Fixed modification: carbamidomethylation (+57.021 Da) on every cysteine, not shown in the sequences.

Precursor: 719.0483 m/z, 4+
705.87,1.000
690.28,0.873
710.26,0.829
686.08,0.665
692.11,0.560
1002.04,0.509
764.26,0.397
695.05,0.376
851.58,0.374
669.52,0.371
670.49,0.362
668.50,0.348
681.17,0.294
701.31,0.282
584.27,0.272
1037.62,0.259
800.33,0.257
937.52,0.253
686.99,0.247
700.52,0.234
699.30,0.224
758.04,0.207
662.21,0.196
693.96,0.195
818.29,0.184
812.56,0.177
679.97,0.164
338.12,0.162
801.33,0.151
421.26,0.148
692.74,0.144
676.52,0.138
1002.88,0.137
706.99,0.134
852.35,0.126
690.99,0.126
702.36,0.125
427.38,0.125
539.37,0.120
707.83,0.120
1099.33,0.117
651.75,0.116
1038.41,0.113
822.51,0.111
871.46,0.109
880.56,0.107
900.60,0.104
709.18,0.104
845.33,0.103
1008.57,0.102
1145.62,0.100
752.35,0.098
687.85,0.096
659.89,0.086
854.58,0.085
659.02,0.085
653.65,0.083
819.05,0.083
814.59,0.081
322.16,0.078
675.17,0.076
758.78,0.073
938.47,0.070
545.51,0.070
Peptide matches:
- RS(ph)PQGSSESTSSDKEDDEATDYVFR (prob. 30%)
- RSPQGSSES(ph)TSSDKEDDEATDYVFR (prob. 30%)
- RSPQGSSESTS(ph)SDKEDDEATDYVFR (prob. 15%)
- RSPQGSSEST(ph)SSDKEDDEATDYVFR (prob. 10%)
The fragments leave the site open.
Measured neutral mass: 2872.164 Da
Fragment annotation for the leading candidate: 692.11 -> b19+++; 1002.04 -> b18++; 764.26 -> b21+++; 695.05 -> prec-H3PO4++++; 851.58 -> b23+++; 668.50 -> b18+++; 584.27 -> y4+; 1037.62 -> b19++; 800.33 -> y6+; 937.52 -> b17++; 699.30 -> y5+; 758.04 -> b14++; 693.96 -> b13++; 801.33 -> y6+ iso1; 421.26 -> y3+; 822.51 -> b15++; 871.46 -> y7+; 845.33 -> y14++; 1145.62 -> b21++; 322.16 -> y2+; 675.17 -> b6-H2O+

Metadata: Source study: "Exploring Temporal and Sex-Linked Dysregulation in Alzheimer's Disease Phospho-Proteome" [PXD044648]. Source species: Mus musculus. Recorded for this sample: material: hippocampus; time: 9 months of age; extract: TiO2-enriched phosphopeptides. For digestion, trypsin was used. Acquisition details: instrument LTQ Orbitrap Elite, fragmentation CID. Fragment m/z values are accurate only to about 0.5.